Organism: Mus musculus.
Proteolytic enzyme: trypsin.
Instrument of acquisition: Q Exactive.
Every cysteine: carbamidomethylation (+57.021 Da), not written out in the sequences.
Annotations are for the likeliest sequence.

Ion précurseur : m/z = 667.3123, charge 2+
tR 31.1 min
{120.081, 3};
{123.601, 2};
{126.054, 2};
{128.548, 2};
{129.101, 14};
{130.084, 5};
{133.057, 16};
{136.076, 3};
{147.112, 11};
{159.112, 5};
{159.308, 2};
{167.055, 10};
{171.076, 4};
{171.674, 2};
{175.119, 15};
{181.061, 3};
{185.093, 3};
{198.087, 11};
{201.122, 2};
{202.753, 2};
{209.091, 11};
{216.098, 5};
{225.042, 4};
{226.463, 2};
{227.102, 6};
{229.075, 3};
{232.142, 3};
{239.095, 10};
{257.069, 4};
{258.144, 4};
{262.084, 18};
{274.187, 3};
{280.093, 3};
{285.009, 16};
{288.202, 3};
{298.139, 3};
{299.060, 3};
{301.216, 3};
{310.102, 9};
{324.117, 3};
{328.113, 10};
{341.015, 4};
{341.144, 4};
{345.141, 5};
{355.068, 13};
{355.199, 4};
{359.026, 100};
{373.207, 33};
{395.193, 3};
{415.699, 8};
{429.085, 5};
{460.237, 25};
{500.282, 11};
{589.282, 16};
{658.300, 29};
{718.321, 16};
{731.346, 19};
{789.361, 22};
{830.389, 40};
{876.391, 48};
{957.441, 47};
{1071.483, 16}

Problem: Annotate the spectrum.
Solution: 129.101 y1-H2O; 130.084 y1-NH3; 147.112 y1; 198.087 b2-H2O; 216.098 b2; 258.144 y2-H2O; 328.113 b3-NH3; 345.141 b3; 355.199 y3-H2O; 373.207 y3; 460.237 y4; 589.282 y5; 658.300 precursor-H2O^2+; 718.321 y6; 789.361 y7; 876.391 y8

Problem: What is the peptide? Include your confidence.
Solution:
  QSELSAEESPEK: 0.99

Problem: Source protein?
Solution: Coiled-coil domain-containing protein 93 (Ccdc93, Q7TQK5), residues 297 to 308.

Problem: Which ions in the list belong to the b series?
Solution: b2 and b3.

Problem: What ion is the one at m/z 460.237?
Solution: m/z 460.237: y4, the last 4 residues (SPEK), charge 1+.